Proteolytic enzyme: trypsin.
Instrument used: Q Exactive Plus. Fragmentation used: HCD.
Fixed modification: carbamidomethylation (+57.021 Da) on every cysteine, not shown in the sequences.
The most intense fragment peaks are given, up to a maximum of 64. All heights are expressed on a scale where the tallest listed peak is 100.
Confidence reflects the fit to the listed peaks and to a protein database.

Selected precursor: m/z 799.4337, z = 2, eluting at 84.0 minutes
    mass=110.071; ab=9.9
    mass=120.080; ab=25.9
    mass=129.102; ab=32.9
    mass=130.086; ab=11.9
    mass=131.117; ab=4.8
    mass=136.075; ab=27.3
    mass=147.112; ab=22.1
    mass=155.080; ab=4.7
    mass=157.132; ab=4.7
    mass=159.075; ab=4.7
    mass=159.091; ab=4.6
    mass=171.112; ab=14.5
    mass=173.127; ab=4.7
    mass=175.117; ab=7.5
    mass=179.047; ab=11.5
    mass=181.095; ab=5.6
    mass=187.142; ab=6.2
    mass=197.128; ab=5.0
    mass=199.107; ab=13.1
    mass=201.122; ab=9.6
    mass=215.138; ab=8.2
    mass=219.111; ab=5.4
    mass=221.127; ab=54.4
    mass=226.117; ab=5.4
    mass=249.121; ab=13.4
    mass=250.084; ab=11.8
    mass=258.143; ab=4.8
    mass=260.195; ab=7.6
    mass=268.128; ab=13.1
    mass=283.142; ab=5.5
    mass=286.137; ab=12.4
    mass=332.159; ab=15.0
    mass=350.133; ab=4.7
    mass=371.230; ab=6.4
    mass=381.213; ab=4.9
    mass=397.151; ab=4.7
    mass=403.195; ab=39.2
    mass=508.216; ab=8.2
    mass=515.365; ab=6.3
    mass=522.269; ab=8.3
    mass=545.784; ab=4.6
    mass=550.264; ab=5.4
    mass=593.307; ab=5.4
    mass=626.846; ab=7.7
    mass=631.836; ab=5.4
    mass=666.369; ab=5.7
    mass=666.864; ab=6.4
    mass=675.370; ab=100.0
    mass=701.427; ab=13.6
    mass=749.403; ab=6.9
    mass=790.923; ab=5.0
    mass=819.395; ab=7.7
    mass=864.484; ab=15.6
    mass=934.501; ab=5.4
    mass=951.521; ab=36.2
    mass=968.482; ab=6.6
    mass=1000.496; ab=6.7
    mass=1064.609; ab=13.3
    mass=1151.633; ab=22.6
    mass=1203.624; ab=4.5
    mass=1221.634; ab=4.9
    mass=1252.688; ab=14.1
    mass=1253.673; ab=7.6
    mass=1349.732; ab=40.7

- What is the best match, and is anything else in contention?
    TFPTSLSYGERVLK (confident, 99%)

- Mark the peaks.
  120.08 = imm. F; 129.10 = y1-H2O; 130.09 = y1-NH3; 136.08 = imm. Y; 147.11 = y1; 171.11 = int(PT-CO); 173.13 = int(SL-CO); 181.10 = int(PT-H2O); 199.11 = int(PT); 201.12 = int(SL); 221.13 = a2; 249.12 = b2; 260.20 = y2; 268.13 = int(PTS-H2O); 286.14 = int(PTS); 350.13 = int(YGE); 515.37 = y4; 626.85 = y11²⁺; 666.37 = y12-H2O²⁺; 666.86 = y12-NH3²⁺; 675.37 = y12²⁺; 701.43 = y6; 790.92 = precursor-NH3²⁺; 864.48 = y7; 934.50 = y8-NH3; 951.52 = y8; 1064.61 = y9; 1151.63 = y10; 1252.69 = y11; 1349.73 = y12

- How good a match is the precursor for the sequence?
  Calculated m/z 799.4329 implies an error of +1.1 ppm.

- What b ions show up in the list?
  b2.